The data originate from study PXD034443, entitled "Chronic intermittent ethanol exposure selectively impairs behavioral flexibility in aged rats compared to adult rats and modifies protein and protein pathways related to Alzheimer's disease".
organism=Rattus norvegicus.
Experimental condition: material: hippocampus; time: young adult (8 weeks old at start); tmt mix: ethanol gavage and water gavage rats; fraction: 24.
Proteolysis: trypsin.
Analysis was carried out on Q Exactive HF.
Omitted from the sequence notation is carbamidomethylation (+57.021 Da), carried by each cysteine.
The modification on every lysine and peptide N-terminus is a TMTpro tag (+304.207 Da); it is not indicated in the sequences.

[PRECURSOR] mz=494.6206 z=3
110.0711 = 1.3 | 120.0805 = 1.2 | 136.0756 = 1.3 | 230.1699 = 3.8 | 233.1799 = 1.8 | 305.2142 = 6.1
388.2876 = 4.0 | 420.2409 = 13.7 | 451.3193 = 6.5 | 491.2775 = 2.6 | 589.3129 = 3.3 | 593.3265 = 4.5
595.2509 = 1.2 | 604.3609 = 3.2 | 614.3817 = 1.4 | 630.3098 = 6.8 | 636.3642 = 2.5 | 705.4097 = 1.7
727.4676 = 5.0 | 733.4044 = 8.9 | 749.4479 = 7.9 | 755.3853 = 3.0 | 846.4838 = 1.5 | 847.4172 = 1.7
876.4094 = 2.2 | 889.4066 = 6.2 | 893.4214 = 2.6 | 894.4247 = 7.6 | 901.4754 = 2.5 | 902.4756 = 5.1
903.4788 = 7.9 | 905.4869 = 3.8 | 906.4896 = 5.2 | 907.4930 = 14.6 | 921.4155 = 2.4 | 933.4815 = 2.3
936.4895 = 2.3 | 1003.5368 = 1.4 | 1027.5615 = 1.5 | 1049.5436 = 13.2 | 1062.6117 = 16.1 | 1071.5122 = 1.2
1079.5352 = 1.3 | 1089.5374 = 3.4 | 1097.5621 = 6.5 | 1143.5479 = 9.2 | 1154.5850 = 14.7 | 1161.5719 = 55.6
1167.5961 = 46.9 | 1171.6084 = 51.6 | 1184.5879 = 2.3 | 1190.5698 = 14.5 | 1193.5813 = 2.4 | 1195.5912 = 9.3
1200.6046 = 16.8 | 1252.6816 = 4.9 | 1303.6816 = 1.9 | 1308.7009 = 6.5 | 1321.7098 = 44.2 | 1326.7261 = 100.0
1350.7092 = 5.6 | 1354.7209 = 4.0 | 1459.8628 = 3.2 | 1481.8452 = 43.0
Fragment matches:
451.32: y_1
614.38: y_2
727.47: y_3
1062.61: y_6
420.24: b_1
491.28: b_2
604.36: b_3
755.39: b_4
1481.85: p
136.08: immonium Y
305.21: intact tag
Peptide: DALEIYK with a sodium ion in place of a proton (+21.982 Da); the site is not settled
Match probability: 40%
Other contenders: nothing close